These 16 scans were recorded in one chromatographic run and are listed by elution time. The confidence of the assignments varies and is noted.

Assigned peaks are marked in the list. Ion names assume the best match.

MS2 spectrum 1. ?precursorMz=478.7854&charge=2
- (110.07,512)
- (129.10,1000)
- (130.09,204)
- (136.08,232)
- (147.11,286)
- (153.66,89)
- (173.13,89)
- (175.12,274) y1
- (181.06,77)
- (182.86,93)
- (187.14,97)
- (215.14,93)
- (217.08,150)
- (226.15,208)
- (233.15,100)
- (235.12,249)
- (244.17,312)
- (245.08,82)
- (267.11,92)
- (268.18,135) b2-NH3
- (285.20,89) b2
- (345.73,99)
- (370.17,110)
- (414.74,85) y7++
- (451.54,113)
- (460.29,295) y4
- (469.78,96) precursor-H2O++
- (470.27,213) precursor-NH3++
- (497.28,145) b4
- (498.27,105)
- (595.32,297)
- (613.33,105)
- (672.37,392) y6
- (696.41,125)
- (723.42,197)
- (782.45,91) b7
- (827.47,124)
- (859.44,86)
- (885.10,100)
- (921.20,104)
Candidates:
1. KRPDVSVR | 0.95

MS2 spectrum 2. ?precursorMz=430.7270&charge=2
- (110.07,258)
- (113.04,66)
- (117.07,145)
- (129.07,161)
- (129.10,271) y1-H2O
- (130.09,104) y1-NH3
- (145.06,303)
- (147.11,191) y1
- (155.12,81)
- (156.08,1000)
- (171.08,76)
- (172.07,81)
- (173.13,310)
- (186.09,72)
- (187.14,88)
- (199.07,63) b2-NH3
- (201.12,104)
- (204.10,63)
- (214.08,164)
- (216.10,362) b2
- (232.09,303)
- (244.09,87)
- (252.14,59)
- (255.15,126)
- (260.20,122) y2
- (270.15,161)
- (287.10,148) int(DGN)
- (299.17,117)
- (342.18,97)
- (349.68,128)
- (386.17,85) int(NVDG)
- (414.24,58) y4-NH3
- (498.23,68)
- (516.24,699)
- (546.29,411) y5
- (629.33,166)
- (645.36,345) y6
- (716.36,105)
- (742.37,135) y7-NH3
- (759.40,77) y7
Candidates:
1. TNVDGNIK | 0.99

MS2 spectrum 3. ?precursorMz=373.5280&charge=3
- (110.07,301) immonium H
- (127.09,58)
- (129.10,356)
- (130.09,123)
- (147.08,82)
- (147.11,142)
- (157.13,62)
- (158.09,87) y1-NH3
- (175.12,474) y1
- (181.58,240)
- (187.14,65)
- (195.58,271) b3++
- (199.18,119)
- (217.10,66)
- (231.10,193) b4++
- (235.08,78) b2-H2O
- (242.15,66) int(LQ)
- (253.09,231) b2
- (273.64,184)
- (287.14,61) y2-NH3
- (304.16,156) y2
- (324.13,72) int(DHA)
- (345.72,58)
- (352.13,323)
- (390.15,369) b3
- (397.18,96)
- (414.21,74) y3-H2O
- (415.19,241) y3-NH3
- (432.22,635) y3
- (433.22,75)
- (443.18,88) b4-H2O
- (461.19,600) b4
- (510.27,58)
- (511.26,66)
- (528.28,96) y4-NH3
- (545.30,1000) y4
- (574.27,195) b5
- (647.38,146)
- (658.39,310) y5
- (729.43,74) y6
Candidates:
1. HDHALLQER | 0.99

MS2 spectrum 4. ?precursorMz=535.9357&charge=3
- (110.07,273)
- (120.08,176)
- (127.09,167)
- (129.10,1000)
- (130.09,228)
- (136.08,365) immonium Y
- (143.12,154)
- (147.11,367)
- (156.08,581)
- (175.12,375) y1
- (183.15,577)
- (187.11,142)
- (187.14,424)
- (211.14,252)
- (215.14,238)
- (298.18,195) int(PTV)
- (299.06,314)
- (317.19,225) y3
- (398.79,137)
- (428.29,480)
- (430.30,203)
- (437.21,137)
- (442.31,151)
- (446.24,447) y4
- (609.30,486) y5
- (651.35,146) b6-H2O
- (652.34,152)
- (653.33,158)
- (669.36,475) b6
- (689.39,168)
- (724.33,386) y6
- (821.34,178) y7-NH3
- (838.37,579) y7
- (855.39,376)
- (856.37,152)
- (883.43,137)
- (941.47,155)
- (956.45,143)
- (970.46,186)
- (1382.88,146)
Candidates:
1. NEKPTVVNDYEAAR | 0.99

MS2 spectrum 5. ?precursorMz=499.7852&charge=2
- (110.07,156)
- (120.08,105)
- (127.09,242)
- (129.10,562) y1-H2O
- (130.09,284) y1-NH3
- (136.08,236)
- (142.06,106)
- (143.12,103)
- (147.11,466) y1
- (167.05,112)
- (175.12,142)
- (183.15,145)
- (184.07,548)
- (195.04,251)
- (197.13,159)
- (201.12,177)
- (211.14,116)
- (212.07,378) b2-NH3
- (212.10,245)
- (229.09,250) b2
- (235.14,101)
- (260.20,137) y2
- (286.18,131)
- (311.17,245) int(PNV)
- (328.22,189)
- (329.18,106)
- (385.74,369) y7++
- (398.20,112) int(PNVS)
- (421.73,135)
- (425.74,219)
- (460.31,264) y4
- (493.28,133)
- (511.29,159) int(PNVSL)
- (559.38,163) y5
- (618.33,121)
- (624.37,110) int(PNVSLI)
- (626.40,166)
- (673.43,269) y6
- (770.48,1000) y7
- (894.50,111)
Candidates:
1. NNPNVSLIK | 0.99

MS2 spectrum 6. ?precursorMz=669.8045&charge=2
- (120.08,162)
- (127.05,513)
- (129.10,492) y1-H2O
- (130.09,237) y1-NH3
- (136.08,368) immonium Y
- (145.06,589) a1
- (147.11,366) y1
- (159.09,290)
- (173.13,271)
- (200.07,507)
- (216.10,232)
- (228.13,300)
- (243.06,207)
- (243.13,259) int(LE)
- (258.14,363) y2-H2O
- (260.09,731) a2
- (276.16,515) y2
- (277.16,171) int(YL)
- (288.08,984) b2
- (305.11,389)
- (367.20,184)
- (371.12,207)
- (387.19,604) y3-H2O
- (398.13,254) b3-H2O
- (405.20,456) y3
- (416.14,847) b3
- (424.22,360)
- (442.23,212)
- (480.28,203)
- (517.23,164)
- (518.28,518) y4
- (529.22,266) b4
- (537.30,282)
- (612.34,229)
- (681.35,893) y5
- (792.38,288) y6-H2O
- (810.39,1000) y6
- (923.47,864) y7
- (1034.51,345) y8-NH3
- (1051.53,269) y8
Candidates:
1. [Carbamidomethyl]-DDQLEYLEEK | 0.65

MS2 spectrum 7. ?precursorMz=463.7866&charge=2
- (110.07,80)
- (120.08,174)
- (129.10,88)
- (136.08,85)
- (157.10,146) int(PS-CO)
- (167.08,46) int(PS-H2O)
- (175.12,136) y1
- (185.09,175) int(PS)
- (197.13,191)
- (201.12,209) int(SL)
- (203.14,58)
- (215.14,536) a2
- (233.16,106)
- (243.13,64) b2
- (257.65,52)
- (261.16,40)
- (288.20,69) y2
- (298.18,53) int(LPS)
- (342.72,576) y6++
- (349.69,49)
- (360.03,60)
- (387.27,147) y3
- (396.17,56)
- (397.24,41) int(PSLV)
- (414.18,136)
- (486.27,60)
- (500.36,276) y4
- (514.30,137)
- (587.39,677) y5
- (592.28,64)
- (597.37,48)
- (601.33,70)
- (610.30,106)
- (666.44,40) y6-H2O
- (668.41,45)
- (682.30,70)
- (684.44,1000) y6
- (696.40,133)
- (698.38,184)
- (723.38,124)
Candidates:
1. ELPSLVLR | 0.99

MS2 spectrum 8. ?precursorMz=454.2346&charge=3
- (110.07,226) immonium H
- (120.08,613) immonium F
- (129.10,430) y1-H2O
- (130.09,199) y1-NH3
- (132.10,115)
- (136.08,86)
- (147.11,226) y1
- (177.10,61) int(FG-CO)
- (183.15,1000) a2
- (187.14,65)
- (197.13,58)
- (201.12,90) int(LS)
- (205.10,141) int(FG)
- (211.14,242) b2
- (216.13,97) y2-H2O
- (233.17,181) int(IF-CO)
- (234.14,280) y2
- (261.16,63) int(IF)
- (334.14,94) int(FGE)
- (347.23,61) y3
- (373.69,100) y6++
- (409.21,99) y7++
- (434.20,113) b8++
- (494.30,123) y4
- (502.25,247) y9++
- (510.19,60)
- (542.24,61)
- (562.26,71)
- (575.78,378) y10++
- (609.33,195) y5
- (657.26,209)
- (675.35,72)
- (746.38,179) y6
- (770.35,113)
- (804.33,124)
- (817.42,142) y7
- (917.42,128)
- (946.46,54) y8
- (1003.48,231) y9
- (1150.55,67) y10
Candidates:
1. PIFGEAHDFLSK | 0.99

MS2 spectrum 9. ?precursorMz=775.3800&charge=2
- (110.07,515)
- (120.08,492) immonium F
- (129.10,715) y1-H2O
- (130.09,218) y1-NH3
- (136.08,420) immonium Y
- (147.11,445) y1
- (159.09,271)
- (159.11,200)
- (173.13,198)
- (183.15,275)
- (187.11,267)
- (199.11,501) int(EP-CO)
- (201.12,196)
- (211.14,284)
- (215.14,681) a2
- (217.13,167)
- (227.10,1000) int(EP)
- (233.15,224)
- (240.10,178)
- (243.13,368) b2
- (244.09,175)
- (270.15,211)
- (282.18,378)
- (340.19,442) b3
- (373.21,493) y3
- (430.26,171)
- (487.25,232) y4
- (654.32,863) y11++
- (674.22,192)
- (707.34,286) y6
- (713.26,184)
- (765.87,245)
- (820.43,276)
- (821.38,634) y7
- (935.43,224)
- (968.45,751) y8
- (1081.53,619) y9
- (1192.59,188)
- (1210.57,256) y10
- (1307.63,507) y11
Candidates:
1. IEPELFNGYNPEK | 0.99

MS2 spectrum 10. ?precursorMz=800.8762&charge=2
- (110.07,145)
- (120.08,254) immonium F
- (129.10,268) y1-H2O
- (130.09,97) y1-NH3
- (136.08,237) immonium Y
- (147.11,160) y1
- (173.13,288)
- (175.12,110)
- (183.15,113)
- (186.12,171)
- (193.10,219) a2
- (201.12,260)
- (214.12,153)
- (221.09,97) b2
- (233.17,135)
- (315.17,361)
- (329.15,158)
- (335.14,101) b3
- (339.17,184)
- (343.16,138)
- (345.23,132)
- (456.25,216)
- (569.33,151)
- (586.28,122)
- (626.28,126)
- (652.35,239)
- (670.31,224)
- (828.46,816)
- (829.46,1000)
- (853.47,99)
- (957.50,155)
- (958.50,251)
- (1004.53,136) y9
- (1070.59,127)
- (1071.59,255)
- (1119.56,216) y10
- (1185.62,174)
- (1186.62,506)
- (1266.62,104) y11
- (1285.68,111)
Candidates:
1. GYNFDTNTADELIK | 0.90

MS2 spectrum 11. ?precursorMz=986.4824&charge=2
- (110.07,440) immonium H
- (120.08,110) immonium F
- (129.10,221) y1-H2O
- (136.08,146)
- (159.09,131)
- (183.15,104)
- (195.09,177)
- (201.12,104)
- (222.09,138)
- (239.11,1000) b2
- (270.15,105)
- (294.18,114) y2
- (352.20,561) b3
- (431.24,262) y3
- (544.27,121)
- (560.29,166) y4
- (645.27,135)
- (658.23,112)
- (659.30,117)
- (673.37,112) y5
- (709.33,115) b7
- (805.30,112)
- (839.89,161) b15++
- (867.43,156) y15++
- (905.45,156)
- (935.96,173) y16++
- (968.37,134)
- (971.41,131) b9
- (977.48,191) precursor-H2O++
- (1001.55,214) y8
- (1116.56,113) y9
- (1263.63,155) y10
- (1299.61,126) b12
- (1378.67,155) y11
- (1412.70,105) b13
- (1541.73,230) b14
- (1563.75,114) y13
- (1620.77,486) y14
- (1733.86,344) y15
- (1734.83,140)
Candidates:
1. THLGGQDFDTNLLEHFK | 0.99

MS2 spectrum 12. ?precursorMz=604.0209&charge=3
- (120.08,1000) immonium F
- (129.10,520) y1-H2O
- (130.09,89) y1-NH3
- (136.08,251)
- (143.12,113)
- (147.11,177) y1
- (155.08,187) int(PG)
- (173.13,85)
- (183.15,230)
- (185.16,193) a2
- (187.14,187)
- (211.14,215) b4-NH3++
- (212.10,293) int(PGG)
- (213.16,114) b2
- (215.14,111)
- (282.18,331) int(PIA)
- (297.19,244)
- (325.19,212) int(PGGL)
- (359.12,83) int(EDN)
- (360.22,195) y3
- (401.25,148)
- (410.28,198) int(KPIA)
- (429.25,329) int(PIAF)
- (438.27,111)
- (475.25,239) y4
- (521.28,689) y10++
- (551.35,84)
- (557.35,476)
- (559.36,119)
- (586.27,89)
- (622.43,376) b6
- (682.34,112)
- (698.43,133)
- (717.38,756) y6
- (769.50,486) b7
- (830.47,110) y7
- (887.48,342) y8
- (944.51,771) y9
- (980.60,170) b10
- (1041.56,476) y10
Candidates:
1. VLKPIAFPGGLLEDNVK | 0.99

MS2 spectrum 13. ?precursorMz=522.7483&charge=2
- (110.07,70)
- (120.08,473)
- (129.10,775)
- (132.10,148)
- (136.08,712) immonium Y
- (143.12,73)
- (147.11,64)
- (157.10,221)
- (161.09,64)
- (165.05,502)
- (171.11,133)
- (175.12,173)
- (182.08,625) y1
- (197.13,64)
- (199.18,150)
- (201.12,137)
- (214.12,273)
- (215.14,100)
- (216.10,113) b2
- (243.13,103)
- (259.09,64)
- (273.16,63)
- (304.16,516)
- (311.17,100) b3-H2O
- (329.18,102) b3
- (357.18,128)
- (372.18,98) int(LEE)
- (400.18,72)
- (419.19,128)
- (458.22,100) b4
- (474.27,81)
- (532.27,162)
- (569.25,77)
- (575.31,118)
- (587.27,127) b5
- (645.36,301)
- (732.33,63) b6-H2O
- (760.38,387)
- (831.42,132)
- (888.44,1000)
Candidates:
1. NTLEEYIY | 0.98

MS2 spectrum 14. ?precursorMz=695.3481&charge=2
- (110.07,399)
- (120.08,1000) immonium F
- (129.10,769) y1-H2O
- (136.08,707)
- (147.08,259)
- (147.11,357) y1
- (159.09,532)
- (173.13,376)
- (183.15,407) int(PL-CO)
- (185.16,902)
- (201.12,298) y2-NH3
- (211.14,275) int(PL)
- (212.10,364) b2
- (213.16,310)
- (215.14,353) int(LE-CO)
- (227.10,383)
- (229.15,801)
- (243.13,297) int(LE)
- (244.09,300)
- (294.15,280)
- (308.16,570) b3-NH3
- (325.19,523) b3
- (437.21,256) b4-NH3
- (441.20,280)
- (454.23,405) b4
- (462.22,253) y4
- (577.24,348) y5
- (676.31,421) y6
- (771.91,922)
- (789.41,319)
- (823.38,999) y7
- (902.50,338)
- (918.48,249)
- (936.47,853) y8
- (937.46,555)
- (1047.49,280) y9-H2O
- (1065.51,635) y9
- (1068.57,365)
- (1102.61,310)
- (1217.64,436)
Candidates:
1. NPLEIFVDDEAK | 0.99

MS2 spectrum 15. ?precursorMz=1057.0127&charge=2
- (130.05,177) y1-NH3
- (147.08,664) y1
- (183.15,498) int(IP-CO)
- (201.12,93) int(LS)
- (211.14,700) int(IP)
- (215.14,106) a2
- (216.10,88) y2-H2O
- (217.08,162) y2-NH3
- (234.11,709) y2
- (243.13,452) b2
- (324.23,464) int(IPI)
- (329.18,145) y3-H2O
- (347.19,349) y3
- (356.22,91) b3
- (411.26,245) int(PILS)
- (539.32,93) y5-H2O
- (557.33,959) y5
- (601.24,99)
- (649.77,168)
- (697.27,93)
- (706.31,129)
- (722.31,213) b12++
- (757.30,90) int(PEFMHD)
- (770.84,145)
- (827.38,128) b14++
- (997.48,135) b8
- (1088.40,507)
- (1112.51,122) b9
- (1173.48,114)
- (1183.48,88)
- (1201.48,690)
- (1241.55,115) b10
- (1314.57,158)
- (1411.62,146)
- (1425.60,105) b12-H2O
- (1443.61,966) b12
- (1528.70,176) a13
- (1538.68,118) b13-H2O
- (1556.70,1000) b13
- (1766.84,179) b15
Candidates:
1. LEIPEFMHDESDIPILSQ | 0.99

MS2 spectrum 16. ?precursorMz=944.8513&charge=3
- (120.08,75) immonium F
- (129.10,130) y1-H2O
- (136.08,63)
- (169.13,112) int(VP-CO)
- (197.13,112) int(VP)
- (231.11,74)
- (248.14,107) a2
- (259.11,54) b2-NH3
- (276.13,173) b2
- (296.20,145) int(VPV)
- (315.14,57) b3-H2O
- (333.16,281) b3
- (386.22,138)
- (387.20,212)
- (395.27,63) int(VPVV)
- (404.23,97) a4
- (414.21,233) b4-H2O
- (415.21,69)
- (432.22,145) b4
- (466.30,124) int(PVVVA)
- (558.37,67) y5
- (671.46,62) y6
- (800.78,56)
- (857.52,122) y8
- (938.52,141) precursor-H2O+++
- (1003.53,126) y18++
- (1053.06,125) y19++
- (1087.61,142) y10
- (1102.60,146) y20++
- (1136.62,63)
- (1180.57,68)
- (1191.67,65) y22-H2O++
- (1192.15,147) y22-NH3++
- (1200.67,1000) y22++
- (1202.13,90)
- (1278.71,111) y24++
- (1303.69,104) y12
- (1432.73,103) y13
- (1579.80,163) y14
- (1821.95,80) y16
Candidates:
1. QFGVPVVVAINKFETDTEGEIAAIRK with an M+1 precursor | 0.99

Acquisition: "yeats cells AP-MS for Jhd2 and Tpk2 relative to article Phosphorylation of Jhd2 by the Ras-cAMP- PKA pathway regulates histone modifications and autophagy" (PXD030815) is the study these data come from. Origin (species): Saccharomyces cerevisiae. Sample conditions: material: affinity-purified protein complexes from cell lysate; medium: YPD rich medium; time: grown to OD600 1.0; extract: anti-FLAG or IgG bead affinity purification, on-bead trypsin digest. Peptides were produced with trypsin as the protease. Acquired on Q Exactive HF with HCD.